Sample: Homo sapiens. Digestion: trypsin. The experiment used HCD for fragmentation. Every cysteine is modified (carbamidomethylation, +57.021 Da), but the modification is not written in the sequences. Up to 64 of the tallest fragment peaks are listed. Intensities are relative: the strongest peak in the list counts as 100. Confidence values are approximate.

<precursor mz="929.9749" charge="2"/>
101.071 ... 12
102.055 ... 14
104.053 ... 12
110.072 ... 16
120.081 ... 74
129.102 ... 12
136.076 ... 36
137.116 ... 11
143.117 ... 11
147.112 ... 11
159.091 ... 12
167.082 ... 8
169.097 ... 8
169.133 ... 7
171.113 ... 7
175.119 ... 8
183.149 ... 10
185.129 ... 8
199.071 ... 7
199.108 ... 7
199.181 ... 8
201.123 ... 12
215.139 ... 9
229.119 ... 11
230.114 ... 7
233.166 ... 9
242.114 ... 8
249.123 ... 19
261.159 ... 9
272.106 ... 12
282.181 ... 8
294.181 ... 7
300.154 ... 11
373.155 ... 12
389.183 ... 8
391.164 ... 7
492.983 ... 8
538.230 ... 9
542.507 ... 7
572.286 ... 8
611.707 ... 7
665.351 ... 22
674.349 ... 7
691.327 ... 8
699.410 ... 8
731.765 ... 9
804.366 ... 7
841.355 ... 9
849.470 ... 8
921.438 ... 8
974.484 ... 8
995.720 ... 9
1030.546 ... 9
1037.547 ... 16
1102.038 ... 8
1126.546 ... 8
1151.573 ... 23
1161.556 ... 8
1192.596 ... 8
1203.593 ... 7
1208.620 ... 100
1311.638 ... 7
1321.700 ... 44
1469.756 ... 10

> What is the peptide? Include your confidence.
MASTFIGNSTAIQ(deam)ELFK, probability 0.99

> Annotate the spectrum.
102.055 → E immonium
104.053 → M immonium
120.081 → F immonium
129.102 → y1-H2O
143.117 → int IG-CO
147.112 → y1
171.113 → int IG
185.129 → int AI
233.166 → int FI-CO
249.123 → int TF
261.159 → int FI
272.106 → b3-H2O
294.181 → y2
373.155 → b4-H2O
391.164 → b4
538.230 → b5
665.351 → y5
804.366 → b8-H2O
849.470 → y7
921.438 → p-NH3^2
1037.547 → y9
1208.620 → y11
1321.700 → y12

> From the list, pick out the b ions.
b4 and b5.

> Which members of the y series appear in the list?
y1, y2, y5, y7, y9, y11 and y12.

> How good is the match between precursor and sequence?
We calculate m/z 929.9664, so the error is +9.1 ppm.

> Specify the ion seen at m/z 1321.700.
m/z 1321.700 is due to y12, that is, the last 12 residues (IGNSTAIQELFK), charge 1+.